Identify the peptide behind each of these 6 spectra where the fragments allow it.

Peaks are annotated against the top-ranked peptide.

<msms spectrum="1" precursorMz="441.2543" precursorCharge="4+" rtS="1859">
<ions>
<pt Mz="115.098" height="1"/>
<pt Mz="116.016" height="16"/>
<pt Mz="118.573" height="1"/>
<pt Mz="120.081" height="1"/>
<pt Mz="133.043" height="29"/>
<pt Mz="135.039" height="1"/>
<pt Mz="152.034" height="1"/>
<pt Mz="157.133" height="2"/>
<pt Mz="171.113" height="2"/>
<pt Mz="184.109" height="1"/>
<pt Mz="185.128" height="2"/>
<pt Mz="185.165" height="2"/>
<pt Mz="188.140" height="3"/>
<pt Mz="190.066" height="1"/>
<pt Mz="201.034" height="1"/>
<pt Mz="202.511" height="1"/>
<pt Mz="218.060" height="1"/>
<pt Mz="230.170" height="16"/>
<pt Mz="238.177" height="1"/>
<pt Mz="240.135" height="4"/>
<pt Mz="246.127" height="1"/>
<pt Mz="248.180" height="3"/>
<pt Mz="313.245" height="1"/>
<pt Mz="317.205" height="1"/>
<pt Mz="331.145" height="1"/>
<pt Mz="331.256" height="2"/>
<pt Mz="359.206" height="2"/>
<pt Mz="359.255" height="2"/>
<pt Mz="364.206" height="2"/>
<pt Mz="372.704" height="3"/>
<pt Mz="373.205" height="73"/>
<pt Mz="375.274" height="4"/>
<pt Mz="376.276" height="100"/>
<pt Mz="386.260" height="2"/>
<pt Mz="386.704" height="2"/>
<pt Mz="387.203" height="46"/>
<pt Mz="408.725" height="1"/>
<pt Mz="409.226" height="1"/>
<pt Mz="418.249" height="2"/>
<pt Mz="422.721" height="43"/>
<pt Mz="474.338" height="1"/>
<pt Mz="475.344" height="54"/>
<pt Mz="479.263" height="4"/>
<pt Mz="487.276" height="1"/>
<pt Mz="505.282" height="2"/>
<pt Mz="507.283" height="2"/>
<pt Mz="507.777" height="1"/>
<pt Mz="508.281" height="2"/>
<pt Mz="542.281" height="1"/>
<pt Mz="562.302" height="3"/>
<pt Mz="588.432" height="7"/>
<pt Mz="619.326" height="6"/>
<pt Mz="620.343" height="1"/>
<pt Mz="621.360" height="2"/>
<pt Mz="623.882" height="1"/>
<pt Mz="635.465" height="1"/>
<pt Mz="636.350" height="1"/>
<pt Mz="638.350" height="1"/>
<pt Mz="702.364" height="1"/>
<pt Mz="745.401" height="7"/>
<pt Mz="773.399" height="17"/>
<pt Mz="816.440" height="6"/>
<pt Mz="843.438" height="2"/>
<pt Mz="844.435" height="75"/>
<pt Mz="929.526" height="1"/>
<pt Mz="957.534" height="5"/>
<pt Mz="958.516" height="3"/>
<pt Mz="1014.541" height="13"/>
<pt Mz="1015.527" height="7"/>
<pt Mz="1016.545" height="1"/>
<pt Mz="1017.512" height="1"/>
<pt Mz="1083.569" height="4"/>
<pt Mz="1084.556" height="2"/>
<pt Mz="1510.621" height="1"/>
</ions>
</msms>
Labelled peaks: 133.043 (immonium C(cam)); 157.133 (internal AL-CO); 171.113 (internal LG); 185.128 (internal AL); 190.066 (internal GC(+57.02)-CO); 218.060 (internal GC(+57.02)); 230.170 (intact tag); 238.177 (y2(2+)); 317.205 (b1); 331.145 (internal LGC(+57.02)); 376.276 (y1); 418.249 (b2); 475.344 (y2); 487.276 (b3-H2O); 505.282 (b3); 562.302 (b4); 588.432 (y3); 619.326 (b5); 702.364 (b6); 745.401 (a7); 773.399 (b7); 816.440 (a8); 844.435 (b8); 1014.541 (b10)
Candidate sequences:
* (+229.16)-STSGGT(-18.01)AALGC(+57.02)LVK(+229.16) (strong, 90%)
Chemical formula: C70[13C]8H134N18[15N]2O23S

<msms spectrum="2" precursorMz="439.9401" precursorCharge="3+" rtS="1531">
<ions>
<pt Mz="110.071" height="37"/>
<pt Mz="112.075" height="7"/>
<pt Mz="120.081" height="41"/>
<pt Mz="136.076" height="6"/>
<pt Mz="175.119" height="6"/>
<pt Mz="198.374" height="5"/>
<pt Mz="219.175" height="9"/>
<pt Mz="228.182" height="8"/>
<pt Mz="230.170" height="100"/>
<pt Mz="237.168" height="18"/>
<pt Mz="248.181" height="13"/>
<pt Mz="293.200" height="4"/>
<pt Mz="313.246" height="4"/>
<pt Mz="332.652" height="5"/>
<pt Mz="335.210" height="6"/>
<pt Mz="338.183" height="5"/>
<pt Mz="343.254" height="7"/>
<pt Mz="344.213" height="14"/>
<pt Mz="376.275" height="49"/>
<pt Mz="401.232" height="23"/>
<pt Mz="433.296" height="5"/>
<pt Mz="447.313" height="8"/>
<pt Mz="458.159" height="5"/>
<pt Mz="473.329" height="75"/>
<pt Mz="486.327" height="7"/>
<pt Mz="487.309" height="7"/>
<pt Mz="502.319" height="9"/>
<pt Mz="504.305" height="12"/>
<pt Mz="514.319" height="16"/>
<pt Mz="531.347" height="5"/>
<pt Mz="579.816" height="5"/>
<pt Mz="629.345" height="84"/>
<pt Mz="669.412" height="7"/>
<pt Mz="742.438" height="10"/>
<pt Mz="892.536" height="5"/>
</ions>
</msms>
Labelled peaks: 230.170 (intact tag); 237.168 (y2(2+)); 344.213 (b1); 376.275 (y1); 401.232 (b2); 473.329 (y2); 486.327 (a3); 514.319 (b3); 629.345 (b4)
Candidate sequences:
* (+229.16)-NGIDITPK(+229.16) as its M+2 isotope (very strong, 99%)
Chemical formula: C53[13C]8H104N12[15N]2O17
From protein: Follistatin-related protein 5 (FSTL5, Q8N475)

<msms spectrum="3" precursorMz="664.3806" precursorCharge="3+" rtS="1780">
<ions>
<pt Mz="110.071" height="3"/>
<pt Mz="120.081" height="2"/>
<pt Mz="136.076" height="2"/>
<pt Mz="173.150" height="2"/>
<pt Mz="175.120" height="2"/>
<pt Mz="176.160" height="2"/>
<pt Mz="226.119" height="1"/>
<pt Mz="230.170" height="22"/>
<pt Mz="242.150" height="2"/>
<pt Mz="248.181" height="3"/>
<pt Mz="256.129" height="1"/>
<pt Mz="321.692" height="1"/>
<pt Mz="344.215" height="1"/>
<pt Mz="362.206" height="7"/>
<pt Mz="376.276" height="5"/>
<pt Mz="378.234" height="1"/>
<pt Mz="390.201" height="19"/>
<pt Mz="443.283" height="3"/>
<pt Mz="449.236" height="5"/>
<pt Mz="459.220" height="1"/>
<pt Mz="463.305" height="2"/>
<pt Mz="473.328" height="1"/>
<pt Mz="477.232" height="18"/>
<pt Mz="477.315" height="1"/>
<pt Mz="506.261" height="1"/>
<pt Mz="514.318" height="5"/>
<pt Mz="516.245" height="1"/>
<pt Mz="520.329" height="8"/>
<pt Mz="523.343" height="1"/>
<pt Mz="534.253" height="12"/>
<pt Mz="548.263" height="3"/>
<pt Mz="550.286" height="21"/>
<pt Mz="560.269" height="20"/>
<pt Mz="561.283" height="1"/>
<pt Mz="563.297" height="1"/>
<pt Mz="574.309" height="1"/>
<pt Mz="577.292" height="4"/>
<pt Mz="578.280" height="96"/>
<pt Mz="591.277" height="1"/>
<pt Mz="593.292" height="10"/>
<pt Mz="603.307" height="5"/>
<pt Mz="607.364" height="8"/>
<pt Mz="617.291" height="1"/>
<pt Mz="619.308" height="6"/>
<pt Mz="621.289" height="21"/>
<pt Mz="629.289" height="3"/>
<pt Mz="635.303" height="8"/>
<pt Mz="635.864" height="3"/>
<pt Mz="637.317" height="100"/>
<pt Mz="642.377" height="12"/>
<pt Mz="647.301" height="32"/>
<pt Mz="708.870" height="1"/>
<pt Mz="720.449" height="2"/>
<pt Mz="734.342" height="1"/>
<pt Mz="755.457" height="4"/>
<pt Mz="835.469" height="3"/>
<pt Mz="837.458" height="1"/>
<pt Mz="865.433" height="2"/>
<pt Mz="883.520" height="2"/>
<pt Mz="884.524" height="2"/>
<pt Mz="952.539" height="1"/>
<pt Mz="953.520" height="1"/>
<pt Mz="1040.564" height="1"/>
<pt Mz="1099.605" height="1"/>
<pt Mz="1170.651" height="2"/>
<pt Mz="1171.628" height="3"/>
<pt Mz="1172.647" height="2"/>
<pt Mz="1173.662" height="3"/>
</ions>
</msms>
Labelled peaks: 230.170 (intact tag); 344.215 (b1); 376.276 (y1); 443.283 (b2); 463.305 (y2); 514.318 (b3); 520.329 (y3); 607.364 (y4); 642.377 (b4); 720.449 (y5); 755.457 (b5); 835.469 (y6); 883.520 (b6); 952.539 (b7-H2O); 953.520 (b7-NH3); 1040.564 (b8-NH3)
Candidate sequences:
* (+229.16)-NVAQLQSSVDLSGSK(+229.16) (strong, 90%)
Chemical formula: C79[13C]8H149N21[15N]2O29
From protein: IgGFc-binding protein (FCGBP, Q9Y6R7)

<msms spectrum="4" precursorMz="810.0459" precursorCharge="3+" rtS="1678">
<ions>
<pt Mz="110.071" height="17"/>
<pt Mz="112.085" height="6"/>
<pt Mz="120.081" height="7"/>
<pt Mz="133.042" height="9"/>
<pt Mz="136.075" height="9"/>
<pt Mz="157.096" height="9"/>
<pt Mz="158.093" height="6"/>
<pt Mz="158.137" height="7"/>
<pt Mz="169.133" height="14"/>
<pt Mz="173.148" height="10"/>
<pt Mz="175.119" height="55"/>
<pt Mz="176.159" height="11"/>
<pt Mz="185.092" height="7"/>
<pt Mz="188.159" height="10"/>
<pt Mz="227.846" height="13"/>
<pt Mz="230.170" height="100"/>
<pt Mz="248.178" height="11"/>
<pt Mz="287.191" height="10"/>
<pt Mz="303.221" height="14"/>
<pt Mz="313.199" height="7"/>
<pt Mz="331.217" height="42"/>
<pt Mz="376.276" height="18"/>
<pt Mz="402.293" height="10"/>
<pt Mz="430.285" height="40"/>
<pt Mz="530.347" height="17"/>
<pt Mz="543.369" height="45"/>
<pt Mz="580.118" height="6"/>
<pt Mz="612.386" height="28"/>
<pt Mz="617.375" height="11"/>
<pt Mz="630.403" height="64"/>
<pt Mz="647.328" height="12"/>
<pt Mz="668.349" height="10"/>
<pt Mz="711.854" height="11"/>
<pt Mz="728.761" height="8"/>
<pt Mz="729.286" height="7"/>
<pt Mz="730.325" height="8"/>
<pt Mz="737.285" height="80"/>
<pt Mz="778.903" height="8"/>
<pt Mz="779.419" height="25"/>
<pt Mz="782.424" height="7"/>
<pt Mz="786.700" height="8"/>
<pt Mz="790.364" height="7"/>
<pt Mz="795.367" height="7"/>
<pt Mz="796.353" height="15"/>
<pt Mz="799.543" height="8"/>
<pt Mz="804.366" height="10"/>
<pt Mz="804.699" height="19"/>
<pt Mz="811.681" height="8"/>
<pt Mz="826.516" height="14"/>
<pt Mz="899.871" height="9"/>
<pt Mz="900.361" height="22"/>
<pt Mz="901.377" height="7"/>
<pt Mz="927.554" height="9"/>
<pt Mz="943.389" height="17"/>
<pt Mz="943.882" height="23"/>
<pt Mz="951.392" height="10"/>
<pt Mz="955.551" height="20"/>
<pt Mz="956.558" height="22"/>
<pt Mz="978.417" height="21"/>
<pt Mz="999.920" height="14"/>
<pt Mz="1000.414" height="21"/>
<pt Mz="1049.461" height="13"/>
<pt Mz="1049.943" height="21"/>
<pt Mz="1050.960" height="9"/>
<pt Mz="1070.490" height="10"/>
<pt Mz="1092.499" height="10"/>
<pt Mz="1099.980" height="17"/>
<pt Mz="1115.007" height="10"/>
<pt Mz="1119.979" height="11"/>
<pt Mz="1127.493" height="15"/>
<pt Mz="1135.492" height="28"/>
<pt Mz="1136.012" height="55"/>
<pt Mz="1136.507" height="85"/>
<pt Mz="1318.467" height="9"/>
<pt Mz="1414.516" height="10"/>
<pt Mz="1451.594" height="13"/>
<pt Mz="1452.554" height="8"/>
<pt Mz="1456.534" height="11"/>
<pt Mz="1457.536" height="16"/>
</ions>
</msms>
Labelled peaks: 133.042 (immonium C(cam)); 158.093 (y1-NH3); 175.119 (y1); 230.170 (intact tag); 303.221 (a1); 331.217 (b1); 402.293 (a2); 430.285 (b2); 543.369 (b3); 612.386 (b4-H2O); 630.403 (b4); 728.761 (y13-NH3(2+)); 737.285 (y13(2+)); 790.364 (y7); 804.366 (p-NH3(3+)); 804.699 (p-NH3(3+)+i); 826.516 (b6); 899.871 (y16(2+)); 943.389 (y17(2+)); 955.551 (b7); 956.558 (b7+i); 978.417 (y9); 999.920 (y18(2+)); 1000.414 (y18(2+)+i); 1049.461 (y19(2+)); 1456.534 (y13-NH3); 1457.536 (y13-NH3+i)
Candidate sequences:
* (+229.16)-TVLSPVEPSC(+57.02)EGMQC(+57.02)AAGQR, carrying a sodium ion in place of a proton (+21.982 Da) at an undetermined site (weak, 40%)

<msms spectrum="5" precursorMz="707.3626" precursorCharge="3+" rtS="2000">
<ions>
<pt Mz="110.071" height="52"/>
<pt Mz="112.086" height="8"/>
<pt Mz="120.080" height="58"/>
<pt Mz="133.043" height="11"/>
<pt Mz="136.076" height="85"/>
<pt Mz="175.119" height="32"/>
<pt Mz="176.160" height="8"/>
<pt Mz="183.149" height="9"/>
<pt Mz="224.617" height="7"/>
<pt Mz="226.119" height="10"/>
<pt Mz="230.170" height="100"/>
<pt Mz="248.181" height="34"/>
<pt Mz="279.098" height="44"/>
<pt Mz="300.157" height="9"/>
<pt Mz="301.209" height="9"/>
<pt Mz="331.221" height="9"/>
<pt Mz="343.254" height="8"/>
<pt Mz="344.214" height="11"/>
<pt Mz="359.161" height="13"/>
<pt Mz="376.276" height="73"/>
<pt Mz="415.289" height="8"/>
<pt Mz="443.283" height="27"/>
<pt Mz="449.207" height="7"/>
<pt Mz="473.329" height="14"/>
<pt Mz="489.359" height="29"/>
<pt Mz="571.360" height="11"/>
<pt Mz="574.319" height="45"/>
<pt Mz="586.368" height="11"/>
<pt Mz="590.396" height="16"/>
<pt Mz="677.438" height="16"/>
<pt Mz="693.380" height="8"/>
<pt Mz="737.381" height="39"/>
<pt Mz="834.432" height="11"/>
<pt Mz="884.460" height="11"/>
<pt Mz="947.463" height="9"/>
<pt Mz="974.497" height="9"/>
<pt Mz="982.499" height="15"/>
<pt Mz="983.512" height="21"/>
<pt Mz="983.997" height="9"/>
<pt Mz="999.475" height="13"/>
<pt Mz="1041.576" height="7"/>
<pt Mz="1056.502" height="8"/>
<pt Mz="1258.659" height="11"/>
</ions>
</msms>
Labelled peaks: 120.080 (immonium F); 136.076 (immonium Y); 230.170 (intact tag); 344.214 (b1); 376.276 (y1); 415.289 (a2); 443.283 (b2); 489.359 (y2); 574.319 (b3); 590.396 (y3); 677.438 (y4); 737.381 (b4); 884.460 (b5); 999.475 (b6); 1056.502 (b7)
Candidate sequences:
* (+229.16)-NVMYFN(+0.98)GNSDASTIK(+229.16) (strong, 90%)
Chemical formula: C87[13C]8H148N20[15N]2O30S
From protein: Coagulation factor V (F5, P12259)

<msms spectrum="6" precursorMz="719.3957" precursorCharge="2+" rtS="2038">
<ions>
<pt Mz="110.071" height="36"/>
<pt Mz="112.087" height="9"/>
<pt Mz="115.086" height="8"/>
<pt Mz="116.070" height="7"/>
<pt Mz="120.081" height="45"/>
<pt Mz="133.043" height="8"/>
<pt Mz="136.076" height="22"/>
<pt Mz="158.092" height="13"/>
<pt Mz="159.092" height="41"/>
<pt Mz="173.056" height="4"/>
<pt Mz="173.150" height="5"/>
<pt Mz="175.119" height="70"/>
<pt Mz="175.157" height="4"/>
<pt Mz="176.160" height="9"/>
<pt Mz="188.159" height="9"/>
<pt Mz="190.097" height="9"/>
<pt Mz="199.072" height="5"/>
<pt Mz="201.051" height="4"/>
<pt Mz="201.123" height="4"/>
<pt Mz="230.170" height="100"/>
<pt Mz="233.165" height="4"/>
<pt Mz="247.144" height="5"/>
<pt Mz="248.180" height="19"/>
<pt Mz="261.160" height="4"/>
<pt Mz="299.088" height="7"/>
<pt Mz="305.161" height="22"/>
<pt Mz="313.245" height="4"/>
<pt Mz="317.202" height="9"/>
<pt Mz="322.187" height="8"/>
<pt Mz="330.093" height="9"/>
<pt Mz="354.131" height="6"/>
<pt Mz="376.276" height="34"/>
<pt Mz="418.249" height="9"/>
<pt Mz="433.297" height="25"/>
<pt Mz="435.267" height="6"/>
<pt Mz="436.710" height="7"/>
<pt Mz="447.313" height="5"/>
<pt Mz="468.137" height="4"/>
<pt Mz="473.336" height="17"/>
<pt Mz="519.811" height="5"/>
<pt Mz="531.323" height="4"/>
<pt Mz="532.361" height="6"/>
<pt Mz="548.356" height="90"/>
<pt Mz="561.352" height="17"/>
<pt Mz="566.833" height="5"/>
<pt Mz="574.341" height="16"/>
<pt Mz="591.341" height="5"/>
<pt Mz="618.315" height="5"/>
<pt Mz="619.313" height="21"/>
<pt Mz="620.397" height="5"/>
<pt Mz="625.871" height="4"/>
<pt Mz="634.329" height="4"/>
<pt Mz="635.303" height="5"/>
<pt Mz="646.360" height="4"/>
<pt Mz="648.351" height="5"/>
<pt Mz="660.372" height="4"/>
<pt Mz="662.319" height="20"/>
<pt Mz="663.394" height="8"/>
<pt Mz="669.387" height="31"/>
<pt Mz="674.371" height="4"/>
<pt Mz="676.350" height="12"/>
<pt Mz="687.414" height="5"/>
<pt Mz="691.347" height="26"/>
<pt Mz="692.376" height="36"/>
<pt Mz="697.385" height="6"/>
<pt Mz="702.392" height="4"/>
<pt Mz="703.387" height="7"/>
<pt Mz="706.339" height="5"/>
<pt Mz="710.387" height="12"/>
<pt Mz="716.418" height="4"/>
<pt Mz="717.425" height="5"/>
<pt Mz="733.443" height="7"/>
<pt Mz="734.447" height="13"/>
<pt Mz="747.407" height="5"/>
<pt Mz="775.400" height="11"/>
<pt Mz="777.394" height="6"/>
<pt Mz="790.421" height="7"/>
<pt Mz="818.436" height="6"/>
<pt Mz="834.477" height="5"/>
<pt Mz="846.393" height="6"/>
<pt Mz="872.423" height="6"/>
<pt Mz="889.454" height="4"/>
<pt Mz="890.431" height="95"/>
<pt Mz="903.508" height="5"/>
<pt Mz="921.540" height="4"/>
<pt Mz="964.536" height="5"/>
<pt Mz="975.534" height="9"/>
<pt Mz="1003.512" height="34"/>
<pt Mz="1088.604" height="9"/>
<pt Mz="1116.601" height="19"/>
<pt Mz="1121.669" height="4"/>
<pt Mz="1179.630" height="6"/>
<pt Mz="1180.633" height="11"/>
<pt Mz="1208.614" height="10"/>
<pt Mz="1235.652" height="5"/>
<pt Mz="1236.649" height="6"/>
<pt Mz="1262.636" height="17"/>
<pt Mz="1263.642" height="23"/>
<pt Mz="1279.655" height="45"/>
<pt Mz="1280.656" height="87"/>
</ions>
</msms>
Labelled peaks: 112.087 (immonium R-NH3); 120.081 (immonium F); 158.092 (y1-NH3); 175.119 (y1); 230.170 (intact tag); 305.161 (y2-NH3); 317.202 (b1); 322.187 (y2); 418.249 (a2); 435.267 (y3); 436.710 (b5-H2O(2+)); 531.323 (y4-NH3); 548.356 (y4); 646.360 (y5-NH3); 710.387 (p-H2O(2+)); 747.407 (a4); 775.400 (b4); 872.423 (b5-H2O); 890.431 (b5); 1003.512 (b6); 1088.604 (a7); 1116.601 (b7)
Candidate sequences:
* (+229.16)-SETK(+100.02)DLLFR (strong, 85%)
Chemical formula: C61[13C]4H105N14[15N]O21
From protein: Serotransferrin (TF, P02787)

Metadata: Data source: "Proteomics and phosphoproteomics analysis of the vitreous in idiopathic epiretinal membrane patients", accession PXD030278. The sample was obtained from Homo sapiens. The study characterizes the vitreous proteome and phosphoproteome of patients with idiopathic epiretinal membrane, compared with patients with idiopathic macular hole as controls, to find fibrosis-related biomarkers and therapeutic targets. Samples were TMT-labelled and pooled, with parallel reaction monitoring used for verification. Vitreous lysed with protease and phosphatase inhibitors, acetone-precipitated, trypsin-digested, TMT-labelled, high-pH RP fractionated into 9 fractions, IMAC phosphopeptide enrichment; nanoLC-MS/MS on Orbitrap Exploris 480 with FAIMS, DDA HCD. Conditions of this sample: material: vitreous humor. Protein cleavage by trypsin. Mass spectrometer Orbitrap Exploris 480, fragmentation HCD.